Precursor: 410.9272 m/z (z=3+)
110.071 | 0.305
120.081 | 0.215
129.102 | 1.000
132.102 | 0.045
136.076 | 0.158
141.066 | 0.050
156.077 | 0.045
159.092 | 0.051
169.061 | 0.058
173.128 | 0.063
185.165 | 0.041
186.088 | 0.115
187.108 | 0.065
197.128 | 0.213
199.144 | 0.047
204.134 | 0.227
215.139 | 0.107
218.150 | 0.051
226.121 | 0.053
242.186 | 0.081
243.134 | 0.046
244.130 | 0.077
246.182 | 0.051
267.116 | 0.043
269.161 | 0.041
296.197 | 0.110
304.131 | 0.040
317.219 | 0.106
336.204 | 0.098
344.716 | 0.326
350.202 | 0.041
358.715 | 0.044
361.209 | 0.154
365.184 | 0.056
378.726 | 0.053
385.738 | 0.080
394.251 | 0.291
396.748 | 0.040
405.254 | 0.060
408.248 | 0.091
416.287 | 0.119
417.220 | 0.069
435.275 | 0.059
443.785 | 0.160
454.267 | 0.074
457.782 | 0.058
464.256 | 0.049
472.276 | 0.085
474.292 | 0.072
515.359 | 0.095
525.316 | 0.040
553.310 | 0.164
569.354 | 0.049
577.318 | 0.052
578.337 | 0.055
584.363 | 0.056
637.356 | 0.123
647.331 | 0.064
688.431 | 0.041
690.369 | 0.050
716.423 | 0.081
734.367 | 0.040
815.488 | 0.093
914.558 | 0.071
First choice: LRKNGFVVLKG (almost certain)
Mods: none
Explained intensity: 21%
Backbone bonds with an ion: 5 of 10
Residues the ladder does not order: L1-G5, K10-G11
Marked peaks: 204.134 y2; 317.219 y3; 416.287 y4; 515.359 y5; 569.354 b5; 716.423 b6; 358.715 b6++; 815.488 b7; 408.248 b7++; 914.558 b8; 457.782 b8++; 187.108 y2-NH3; 350.202 b6-NH3++; 405.254 p-NH3+++; 120.081 imm F

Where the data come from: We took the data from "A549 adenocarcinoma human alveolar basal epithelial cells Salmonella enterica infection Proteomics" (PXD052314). The study covers Escherichia coli and Homo sapiens. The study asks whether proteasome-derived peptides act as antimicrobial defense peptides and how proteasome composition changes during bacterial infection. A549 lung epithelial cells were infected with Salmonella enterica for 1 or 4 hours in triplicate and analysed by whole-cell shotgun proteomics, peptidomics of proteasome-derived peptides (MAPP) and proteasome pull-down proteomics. Experimental condition: strain: A549; material: cells. Protease treatment was omitted before the peptides were measured. Tandem mass spectra were obtained on Orbitrap Exploris 480 by means of HCD fragmentation.